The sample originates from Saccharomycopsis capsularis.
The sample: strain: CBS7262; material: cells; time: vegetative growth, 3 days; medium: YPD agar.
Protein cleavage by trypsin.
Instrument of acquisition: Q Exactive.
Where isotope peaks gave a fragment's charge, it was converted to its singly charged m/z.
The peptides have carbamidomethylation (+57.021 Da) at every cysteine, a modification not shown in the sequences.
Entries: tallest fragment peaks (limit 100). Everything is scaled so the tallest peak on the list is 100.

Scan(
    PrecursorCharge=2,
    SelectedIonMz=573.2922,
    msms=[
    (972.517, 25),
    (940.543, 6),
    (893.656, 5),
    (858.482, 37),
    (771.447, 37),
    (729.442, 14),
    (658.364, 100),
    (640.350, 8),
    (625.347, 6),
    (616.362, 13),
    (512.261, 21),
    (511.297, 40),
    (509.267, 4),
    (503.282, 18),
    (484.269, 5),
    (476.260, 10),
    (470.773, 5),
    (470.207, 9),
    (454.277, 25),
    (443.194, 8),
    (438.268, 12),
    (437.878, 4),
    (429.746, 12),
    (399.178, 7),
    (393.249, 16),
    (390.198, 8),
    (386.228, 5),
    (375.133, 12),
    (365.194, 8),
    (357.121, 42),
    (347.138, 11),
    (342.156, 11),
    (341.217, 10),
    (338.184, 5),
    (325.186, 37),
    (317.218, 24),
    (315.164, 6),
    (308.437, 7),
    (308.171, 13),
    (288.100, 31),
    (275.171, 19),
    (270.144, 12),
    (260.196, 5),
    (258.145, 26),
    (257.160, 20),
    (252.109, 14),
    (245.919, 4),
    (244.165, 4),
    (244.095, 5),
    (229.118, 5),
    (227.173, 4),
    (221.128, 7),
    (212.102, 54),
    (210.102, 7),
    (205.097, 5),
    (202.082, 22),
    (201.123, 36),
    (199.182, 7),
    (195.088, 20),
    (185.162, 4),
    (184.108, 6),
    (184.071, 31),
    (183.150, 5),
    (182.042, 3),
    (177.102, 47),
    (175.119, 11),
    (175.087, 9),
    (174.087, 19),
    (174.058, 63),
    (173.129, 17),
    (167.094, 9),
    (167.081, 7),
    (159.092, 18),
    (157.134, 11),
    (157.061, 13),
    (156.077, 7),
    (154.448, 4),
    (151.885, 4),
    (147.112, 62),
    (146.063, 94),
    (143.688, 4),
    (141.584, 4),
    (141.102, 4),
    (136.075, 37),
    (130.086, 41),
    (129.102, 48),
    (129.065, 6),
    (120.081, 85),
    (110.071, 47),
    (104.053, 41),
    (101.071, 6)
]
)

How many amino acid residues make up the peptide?
Residue count: 10.

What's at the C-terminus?
Lysine, i.e. K.

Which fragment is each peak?
- y1 +K, 147.112
- y2 +I, 260.196
- y3 +G, 317.218
- y4 +H, 454.277
- y5 +G, 511.297
- y6 +F, 658.364
- y7 +L, 771.447
- y7^2, 386.228
- y8 +S, 858.482
- y8^2, 429.746
- y9 +N, 972.517
- b1 +[Acetyl]-M, 174.058
- b2 +N, 288.100
- b3 +S, 375.133
- y1-H2O, 129.102
- y1-NH3, 130.086
- b3-H2O, 357.121
- b4-H2O, 470.207
- a1, 146.063
- a3, 347.138
- GH-CO internal, 167.094
- SL-CO internal, 173.129
- NS-CO internal, 174.087
- FG-CO internal, 177.102
- NS-H2O internal, 184.071
- GH internal, 195.088
- SL internal, 201.123
- NS internal, 202.082
- FG internal, 205.097
- GHG internal, 252.109
- HGI internal, 308.171
- NSL internal, 315.164
- FGH internal, 342.156
- GHGI internal, 365.194
- FGHG internal, 399.178
- imm(M), 104.053
- imm(H), 110.071
- imm(F), 120.081

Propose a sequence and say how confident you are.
{"[Acetyl]-MNSLFGHGIK": 0.99}

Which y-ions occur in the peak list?
y1, y2, y3, y4, y5, y6, y7, y8 and y9.

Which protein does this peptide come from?
Protein transport protein BOS1 (DASC09_022220, A0AAV5QK10, Saccharomycopsis crataegensis), residues 1 to 10.